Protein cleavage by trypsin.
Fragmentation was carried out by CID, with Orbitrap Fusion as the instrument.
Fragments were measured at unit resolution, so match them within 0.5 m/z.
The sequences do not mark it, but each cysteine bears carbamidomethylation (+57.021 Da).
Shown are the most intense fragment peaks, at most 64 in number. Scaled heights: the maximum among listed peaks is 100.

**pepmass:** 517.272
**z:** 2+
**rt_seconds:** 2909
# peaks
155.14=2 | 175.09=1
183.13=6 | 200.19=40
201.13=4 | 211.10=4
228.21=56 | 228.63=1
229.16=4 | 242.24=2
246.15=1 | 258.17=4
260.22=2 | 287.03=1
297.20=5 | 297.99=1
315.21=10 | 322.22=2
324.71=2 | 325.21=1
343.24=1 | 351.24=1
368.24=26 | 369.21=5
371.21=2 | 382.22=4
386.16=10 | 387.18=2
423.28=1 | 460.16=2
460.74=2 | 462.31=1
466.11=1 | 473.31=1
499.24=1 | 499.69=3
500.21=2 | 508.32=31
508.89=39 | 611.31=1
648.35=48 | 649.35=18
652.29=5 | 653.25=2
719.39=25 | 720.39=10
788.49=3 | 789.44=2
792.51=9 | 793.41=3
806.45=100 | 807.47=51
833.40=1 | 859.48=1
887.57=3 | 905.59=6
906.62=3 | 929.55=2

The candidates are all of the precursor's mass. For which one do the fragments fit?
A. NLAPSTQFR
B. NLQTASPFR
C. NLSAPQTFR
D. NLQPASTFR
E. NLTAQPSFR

NLSAPQTFR, listed as C. In terms of matched b and y ions, the counts are 7 for A, 6 for B, 13 for C, 8 for D and 6 for E.

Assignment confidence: 0.99
Labelled peaks: 175.09 [y1] | 322.22 [y2] | 423.28 [y3] | 648.35 [y5] | 719.39 [y6] | 806.45 [y7] | 228.21 [b2] | 315.21 [b3] | 386.16 [b4] | 611.31 [b6] | 859.48 [b8] | 788.49 [y7-H2O] | 211.10 [b2-NH3] | 297.20 [b3-H2O] | 368.24 [b4-H2O] | 200.19 [a2] | 508.32 [precursor-H2O++] | 387.18 [b4 13C] | 649.35 [y5 13C] | 720.39 [y6 13C] | 807.47 [y7 13C]